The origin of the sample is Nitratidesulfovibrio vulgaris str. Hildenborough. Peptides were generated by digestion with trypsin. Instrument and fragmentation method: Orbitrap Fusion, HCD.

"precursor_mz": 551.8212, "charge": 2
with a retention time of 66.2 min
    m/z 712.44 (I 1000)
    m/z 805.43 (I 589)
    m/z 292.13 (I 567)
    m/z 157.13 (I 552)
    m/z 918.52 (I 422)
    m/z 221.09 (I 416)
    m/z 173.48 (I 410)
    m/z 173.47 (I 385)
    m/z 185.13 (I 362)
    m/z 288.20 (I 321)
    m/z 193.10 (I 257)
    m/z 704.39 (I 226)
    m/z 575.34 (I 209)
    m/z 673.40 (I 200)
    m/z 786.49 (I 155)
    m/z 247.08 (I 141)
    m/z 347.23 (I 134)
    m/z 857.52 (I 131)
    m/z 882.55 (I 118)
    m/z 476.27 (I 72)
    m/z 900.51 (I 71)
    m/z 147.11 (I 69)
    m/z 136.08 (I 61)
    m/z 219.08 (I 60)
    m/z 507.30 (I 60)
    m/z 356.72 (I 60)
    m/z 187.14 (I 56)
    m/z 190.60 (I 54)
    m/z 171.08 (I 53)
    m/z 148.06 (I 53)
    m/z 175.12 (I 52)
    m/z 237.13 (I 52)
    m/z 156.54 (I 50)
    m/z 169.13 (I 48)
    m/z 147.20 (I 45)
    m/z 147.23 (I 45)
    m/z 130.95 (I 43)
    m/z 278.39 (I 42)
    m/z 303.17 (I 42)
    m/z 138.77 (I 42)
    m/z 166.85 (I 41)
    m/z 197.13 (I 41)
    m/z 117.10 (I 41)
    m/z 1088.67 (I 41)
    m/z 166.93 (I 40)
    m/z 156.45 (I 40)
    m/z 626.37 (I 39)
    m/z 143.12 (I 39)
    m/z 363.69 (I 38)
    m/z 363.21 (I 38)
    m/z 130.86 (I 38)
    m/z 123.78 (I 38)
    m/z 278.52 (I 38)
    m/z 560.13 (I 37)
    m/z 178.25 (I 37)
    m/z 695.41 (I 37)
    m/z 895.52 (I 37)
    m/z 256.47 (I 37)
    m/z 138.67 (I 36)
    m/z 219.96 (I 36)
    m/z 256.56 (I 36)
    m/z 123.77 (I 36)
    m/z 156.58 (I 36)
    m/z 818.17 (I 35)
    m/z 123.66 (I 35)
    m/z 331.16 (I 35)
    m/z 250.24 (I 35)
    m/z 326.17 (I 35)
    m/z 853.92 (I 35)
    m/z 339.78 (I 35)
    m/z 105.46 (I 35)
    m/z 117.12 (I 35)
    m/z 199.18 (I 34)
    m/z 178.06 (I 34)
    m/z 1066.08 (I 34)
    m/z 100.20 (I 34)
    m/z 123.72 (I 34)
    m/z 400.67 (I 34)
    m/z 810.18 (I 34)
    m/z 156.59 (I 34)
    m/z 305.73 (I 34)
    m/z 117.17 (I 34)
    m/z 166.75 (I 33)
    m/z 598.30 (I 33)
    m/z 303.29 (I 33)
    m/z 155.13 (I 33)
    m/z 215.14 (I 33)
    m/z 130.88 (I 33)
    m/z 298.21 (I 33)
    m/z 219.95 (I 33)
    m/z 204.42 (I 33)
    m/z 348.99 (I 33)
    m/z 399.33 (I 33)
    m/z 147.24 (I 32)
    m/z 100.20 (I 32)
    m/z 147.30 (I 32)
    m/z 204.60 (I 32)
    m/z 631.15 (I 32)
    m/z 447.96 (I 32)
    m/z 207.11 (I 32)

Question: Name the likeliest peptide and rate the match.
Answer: ALLTEVESLK
Match confidence: near certain

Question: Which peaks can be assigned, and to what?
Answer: y1 147.11 | a2 157.13 | b2 185.13 | b3 298.21 | y3 347.23 | y4 476.27 | y9-H2O++ 507.30 | y5 575.34 | y6 704.39 | y7 805.43 | y8-H2O 900.51 | y8 918.52

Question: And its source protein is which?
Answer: Serine--tRNA ligase (serS, Q72FH6), residues 39 to 48.

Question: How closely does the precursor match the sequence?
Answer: By calculation the m/z is 551.8213, which means an error of -0.3 ppm.

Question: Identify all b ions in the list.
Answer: b2 and b3.

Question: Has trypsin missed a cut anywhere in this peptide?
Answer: None present.